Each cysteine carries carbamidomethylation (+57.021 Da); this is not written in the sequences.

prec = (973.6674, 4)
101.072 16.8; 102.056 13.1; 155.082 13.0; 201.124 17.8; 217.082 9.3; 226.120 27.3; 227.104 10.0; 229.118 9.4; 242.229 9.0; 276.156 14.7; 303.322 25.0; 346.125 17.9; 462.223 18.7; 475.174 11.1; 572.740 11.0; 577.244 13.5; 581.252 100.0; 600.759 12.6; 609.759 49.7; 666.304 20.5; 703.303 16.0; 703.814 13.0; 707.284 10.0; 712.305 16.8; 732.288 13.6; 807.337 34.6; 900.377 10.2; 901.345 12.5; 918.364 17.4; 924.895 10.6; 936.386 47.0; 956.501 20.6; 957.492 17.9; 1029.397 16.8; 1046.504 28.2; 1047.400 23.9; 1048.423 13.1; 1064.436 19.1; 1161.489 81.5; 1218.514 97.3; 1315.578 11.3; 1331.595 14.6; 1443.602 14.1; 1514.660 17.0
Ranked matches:
* EVSEEENTEPEVQEEKEETDEALGPQETEDGEEK (confidence 90%)
Precursor mass error: +1.4 ppm; Matched intensity: 76%; Backbone bonds with an ion: 12 of 33; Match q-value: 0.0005
Peak labels: 101.072 (Q immonium), 102.056 (a1), 155.082 (int GP), 201.124 (a2), 217.082 (int SE), 226.120 (int PQ), 227.104 (int EP), 229.118 (b2), 276.156 (y2), 346.125 (int SEE), 462.223 (y4), 572.740 (y10-17^2), 577.244 (y5), 581.252 (y10^2), 600.759 (y11-18^2), 609.759 (y11^2), 666.304 (y12^2), 807.337 (y7), 901.345 (b8-17), 918.364 (b8), 936.386 (y8), 1029.397 (b9-18), 1047.400 (b9), 1064.436 (y9), 1161.489 (y10), 1218.514 (y11), 1331.595 (y12), 1514.660 (y14-17)

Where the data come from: The proteins were cleaved with trypsin. Fragmentation technique: HCD.